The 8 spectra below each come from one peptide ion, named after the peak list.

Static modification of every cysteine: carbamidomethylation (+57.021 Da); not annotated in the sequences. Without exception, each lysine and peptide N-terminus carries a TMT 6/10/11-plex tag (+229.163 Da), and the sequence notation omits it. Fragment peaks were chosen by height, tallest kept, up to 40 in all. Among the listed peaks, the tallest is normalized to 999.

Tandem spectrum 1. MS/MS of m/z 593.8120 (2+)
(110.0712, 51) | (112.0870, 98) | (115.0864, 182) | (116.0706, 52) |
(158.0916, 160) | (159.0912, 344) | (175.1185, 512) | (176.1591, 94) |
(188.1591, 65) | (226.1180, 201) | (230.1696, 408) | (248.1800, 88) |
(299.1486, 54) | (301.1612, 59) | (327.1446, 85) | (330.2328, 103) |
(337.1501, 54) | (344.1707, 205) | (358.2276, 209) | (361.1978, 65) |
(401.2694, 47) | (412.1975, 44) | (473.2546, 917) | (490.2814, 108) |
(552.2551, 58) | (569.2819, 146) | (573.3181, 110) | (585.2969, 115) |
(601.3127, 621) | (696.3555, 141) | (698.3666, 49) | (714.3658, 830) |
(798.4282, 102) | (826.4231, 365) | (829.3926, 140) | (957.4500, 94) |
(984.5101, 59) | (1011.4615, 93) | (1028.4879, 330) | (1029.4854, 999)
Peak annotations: y(1) +R at 175.1185, y(2) +W at 361.1978, y(5) +QPQ at 714.3658, y(6) +D at 829.3926, b(1) +Q at 358.2276, b(2) +D at 473.2546, b(3) +Q at 601.3127, b(4) +P at 698.3666, b(5) +Q at 826.4231, y(1)-NH3 at 158.0916, y(2)-NH3 at 344.1707, y(4)-NH3 at 569.2819, a(1) at 330.2328, a(3) at 573.3181, a(5) at 798.4282, p-NH3 2+ at 585.2969, int QP at 226.1180, int PQW at 412.1975, imm(R-NH3) at 112.0870, imm(W) at 159.0912, intact tag at 230.1696
Top candidate: QDQPQWR
Match probability: 0.99
Bonds covered: 6 of 6

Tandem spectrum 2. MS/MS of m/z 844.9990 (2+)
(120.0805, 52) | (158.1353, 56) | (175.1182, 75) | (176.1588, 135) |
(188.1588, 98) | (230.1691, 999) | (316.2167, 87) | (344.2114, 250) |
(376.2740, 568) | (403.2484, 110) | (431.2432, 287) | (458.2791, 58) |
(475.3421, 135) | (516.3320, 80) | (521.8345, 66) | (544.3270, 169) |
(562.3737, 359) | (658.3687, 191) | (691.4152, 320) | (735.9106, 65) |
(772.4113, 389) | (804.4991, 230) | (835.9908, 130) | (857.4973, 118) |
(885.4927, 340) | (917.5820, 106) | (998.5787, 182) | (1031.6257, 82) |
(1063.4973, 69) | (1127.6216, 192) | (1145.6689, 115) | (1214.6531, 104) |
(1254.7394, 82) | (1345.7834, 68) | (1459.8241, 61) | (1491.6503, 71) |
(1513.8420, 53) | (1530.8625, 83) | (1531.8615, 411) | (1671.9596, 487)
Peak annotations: y(1) +K at 376.2740, y(2) +V at 475.3421, y(3) +S at 562.3737, y(4) +E at 691.4152, y(5) +I at 804.4991, y(6) +L at 917.5820, y(7) +N at 1031.6257, y(8) +N at 1145.6689, y(10) +SL at 1345.7834, b(1) +N at 344.2114, b(2) +S at 431.2432, b(3) +L at 544.3270, b(4) +N at 658.3687, b(5) +N at 772.4113, b(6) +L at 885.4927, b(7) +I at 998.5787, b(8) +E at 1127.6216, b(9) +S at 1214.6531, a(1) at 316.2167, a(2) at 403.2484, a(3) at 516.3320, a(6) at 857.4973, p-H2O 2+ at 835.9908, intact tag at 230.1691
Top candidate: NSLNNLIESVK
Match probability: 0.99
Bonds covered: 10 of 10; Protein match: 60S ribosomal protein L7a (NEMVEDRAFT_v1g236492, A7RN14); Protein positions: 213-223

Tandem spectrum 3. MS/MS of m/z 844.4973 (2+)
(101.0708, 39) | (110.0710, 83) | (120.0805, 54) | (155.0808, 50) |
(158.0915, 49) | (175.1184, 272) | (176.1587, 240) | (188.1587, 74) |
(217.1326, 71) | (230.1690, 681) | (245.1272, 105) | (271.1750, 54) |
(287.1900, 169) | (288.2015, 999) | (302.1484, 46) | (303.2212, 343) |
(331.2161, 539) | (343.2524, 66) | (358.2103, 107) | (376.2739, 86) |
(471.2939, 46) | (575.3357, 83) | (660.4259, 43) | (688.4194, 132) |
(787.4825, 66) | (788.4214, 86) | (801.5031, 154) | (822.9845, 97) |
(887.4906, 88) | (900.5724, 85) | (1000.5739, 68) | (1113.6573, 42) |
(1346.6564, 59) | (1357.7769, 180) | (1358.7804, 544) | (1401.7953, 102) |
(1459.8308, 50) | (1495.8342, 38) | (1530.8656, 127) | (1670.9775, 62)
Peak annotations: y(1) +R at 175.1184, y(2) +L at 288.2015, y(7) at 788.4214, y(8) +V at 887.4906, y(9) +L at 1000.5739, y(10) +L at 1113.6573, y(12) +PF at 1357.7769, b(1) +T at 331.2161, b(3) +PF at 575.3357, b(4) +L at 688.4194, b(5) +L at 801.5031, b(6) +V at 900.5724, y(1)-NH3 at 158.0915, y(2)-NH3 at 271.1750, a(1) at 303.2212, a(4) at 660.4259, int PF-CO at 217.1326, int PF at 245.1272, int PFL at 358.2103, int PFLL at 471.2939, imm(Q) at 101.0708, imm(F) at 120.0805, intact tag at 230.1690
Top candidate: TPFLLVGTQVDLR
Match probability: 0.99
Bonds covered: 7 of 12; Protein match: Uncharacterized protein (NEMVEDRAFT_v1g189251, A7SFJ1); Protein positions: 108-120

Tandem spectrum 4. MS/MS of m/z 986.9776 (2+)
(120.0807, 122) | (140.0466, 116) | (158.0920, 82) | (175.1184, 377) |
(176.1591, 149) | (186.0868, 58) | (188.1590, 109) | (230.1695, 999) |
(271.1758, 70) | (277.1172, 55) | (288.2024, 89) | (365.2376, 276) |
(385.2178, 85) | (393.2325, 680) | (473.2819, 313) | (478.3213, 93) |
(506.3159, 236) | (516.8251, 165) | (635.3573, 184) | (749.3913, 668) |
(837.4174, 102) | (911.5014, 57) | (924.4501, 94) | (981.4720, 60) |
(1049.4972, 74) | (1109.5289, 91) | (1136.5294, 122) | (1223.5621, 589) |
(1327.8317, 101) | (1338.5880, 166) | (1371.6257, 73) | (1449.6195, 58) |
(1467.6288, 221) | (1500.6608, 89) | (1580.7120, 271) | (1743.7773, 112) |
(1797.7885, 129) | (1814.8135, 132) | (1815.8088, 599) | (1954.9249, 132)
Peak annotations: y(1) +R at 175.1184, y(2) +L at 288.2024, y(4) +AN at 473.2819, y(6) +FE at 749.3913, y(9) +GQD at 1049.4972, y(10) +S at 1136.5294, y(11) +S at 1223.5621, y(12) +D at 1338.5880, y(13) +E at 1467.6288, y(14) +I at 1580.7120, b(1) +Y at 393.2325, b(2) +I at 506.3159, b(3) +E at 635.3573, b(5) +DS at 837.4174, b(6) +S at 924.4501, b(7) +G at 981.4720, b(8) +Q at 1109.5289, b(10) +DF at 1371.6257, b(11) +E at 1500.6608, y(1)-NH3 at 158.0920, y(2)-NH3 at 271.1758, y(3)-NH3 at 385.2178, y(13)-H2O at 1449.6195, a(1) at 365.2376, a(2) at 478.3213, int GQ at 186.0868, int FE at 277.1172, imm(F) at 120.0807, intact tag at 230.1695
Top candidate: YIEDSSGQDFEANLR
Match probability: 0.99
Bonds covered: 13 of 14; Protein match: EF-hand domain-containing protein (NEMVEDRAFT_v1g93841, A7RUF3); Protein positions: 84-98

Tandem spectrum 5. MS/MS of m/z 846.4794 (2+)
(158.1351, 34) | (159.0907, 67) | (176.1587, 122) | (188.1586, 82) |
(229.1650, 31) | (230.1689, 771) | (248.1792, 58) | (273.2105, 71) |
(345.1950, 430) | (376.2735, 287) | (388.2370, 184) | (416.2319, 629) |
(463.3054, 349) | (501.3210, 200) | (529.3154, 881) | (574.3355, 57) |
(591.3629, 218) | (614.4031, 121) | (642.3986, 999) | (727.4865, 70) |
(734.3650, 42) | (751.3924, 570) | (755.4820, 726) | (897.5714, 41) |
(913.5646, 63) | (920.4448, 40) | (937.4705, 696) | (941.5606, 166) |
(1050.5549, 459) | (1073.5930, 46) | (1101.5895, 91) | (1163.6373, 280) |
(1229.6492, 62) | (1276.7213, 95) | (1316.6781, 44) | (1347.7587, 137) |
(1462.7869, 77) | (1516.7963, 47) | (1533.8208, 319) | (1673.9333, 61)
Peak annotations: y(1) +K at 376.2735, y(2) +S at 463.3054, y(3) +Q at 591.3629, y(4) +C at 751.3924, y(5) +W at 937.4705, y(6) +L at 1050.5549, y(7) +L at 1163.6373, y(8) +L at 1276.7213, y(9) +A at 1347.7587, b(1) +D at 345.1950, b(2) +A at 416.2319, b(3) +L at 529.3154, b(4) +L at 642.3986, b(5) +L at 755.4820, b(6) +W at 941.5606, b(7) +C at 1101.5895, b(8) +Q at 1229.6492, b(9) +S at 1316.6781, y(3)-NH3 at 574.3355, y(4)-NH3 at 734.3650, y(5)-NH3 at 920.4448, a(2) at 388.2370, a(3) at 501.3210, a(4) at 614.4031, a(5) at 727.4865, a(6) at 913.5646, a(7) at 1073.5930, imm(W) at 159.0907, intact tag at 230.1689
Top candidate: DALLLWCQSK
Match probability: 0.99
Bonds covered: 9 of 9; Protein match: Spectrin beta chain (NEMVEDRAFT_v1g165235, A7S1C0); Protein positions: 146-155

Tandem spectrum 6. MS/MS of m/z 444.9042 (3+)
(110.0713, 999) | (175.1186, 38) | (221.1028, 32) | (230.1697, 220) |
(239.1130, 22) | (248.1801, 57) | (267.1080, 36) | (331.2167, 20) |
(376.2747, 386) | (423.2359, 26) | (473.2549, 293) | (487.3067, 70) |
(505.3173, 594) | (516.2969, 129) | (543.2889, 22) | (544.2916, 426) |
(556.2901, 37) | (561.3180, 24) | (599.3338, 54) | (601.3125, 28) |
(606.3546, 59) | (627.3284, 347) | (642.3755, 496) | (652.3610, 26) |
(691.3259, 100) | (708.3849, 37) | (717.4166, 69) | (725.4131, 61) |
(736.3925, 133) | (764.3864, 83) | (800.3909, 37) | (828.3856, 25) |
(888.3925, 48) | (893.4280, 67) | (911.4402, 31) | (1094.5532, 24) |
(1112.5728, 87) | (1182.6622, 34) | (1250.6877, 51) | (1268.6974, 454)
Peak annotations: y(1) +K at 376.2747, y(2) +E at 505.3173, y(3) +H at 642.3755, b(2) +EN at 473.2549, b(3) +A at 544.2916, b(4) +M[+15.9949] at 691.3259, b(5) +H at 828.3856, y(2)-H2O at 487.3067, y(4)-CH4SO at 725.4131, b(4)-CH4SO at 627.3284, b(5)-CH4SO at 764.3864, b(6)-CH4SO at 893.4280, a(1) at 331.2167, a(3) at 516.2969, a(5) at 800.3909, int HE-CO at 239.1130, int HE at 267.1080, imm(H) at 110.0713, intact tag at 230.1697
Top candidate: ENAM[+15.9949]HEK
Match probability: 0.99
Bonds covered: 5 of 6; Protein match: FERM domain-containing protein (NEMVEDRAFT_v1g247943, A7SXF9); Protein positions: 410-416

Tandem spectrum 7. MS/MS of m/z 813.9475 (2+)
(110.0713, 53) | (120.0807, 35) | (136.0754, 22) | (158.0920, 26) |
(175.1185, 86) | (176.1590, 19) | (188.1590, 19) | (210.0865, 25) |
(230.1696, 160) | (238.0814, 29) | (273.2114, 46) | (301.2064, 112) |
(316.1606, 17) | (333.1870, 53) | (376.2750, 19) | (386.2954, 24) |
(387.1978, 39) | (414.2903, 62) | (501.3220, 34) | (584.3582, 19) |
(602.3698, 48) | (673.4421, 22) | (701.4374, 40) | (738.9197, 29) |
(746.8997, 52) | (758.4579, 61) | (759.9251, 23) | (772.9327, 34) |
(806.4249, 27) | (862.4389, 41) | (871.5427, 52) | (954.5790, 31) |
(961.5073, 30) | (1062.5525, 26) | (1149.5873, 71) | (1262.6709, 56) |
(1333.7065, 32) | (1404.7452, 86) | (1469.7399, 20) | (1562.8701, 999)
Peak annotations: y(1) +R at 175.1185, y(3) +SA at 333.1870, b(1) +A at 301.2064, b(2) +L at 414.2903, b(3) +S at 501.3220, b(4) +T at 602.3698, b(5) +V at 701.4374, b(6) +G at 758.4579, b(7) +L at 871.5427, y(1)-NH3 at 158.0920, y(3)-NH3 at 316.1606, y(8)-CH4SO at 862.4389, y(9)-CH4SO at 961.5073, y(10)-CH4SO at 1062.5525, y(11)-CH4SO at 1149.5873, y(12)-CH4SO at 1262.6709, b(4)-H2O at 584.3582, b(8)-CH4SO at 954.5790, a(1) at 273.2114, a(2) at 386.2954, a(5) at 673.4421, imm(F) at 120.0807, intact tag at 230.1696
Top candidate: ALSTVGLM[+15.9949]FESAR
Match probability: 0.90
Bonds covered: 9 of 12; Protein match: VWFA domain-containing protein (NEMVEDRAFT_v1g207953, A7S7E3); Protein positions: 3219-3231

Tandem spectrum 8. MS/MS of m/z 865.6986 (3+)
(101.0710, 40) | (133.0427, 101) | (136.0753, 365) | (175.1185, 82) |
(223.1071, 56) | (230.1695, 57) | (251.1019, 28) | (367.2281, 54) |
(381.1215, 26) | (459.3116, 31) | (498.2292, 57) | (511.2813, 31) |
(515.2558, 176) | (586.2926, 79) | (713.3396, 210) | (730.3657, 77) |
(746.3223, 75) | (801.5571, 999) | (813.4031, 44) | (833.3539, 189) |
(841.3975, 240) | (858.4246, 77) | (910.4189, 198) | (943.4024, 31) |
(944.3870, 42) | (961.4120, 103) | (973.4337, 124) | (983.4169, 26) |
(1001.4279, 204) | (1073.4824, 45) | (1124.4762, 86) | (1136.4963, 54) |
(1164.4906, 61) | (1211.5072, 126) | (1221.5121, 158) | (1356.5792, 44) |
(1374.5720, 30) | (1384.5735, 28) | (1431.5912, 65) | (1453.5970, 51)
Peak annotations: y(1) +R at 175.1185, y(4) +PNE at 515.2558, y(5) +A at 586.2926, y(6) +C at 746.3223, y(7) +S at 833.3539, y(8) +Q at 961.4120, y(9) +Y at 1124.4762, y(10) +S at 1211.5072, y(11) +Y at 1374.5720, y(12) +G at 1431.5912, b(1) +H at 367.2281, b(3) +GS at 511.2813, b(5) +SD at 713.3396, b(6) +Q at 841.3975, b(7) +C at 1001.4279, b(8) +Y at 1164.4906, b(9) +G at 1221.5121, b(10) +Y at 1384.5735, y(4)-NH3 at 498.2292, y(8)-H2O at 943.4024, y(8)-NH3 at 944.3870, b(7)-H2O at 983.4169, b(11)-H2O at 1453.5970, a(6) at 813.4031, a(7) at 973.4337, a(8) at 1136.4963, a(10) at 1356.5792, int YS-CO at 223.1071, int YS at 251.1019, int CYG at 381.1215, imm(Q) at 101.0710, imm(C(cam)) at 133.0427, imm(Y) at 136.0753, intact tag at 230.1695
Top candidate: HGSSDQCYGYSYQSCAPNER
Match probability: 0.99
Bonds covered: 15 of 19; Protein match: Uncharacterized protein (NEMVEDRAFT_v1g241995, A7S0I9); Protein positions: 132-151

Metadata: Source organism: Nematostella vectensis. Proteolysis: trypsin. Measurements were performed with Q Exactive as the instrument.